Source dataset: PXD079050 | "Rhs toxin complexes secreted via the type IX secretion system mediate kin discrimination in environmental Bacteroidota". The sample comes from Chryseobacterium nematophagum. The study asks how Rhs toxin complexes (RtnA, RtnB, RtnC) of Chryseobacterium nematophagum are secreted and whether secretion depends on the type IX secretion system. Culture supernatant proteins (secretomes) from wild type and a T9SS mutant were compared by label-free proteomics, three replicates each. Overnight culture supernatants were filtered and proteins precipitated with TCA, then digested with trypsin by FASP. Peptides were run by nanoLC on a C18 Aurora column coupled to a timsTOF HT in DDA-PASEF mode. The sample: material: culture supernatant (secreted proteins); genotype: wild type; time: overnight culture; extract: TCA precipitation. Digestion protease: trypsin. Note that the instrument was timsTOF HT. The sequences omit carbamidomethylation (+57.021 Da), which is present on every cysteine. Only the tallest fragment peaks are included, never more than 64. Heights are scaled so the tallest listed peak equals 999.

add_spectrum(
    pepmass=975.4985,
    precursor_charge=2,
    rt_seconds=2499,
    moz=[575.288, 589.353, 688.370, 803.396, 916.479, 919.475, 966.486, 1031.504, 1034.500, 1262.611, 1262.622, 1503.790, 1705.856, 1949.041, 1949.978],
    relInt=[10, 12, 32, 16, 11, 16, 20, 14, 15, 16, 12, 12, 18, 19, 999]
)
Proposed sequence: MLSDKIDLDGASDSIIEK
Confidence: 90%
Other possibilities: nothing close
Elemental formula: C82H140N20O32S
Precursor error: +8.3 ppm
Explained intensity: 97%
Order not shown by the fragments: M1-L2, S3-D4, G10-D13, S14-K18
Peaks accounted for: 589.353 is y5, 919.475 is y9, 1034.500 is y10, 1262.611 is y12, 1503.790 is y14, 1705.856 is y16, 575.288 is b5, 688.370 is b6, 803.396 is b7, 916.479 is b8, 1031.504 is b9, 966.486 is prec-H2O²⁺, 1949.978 is prec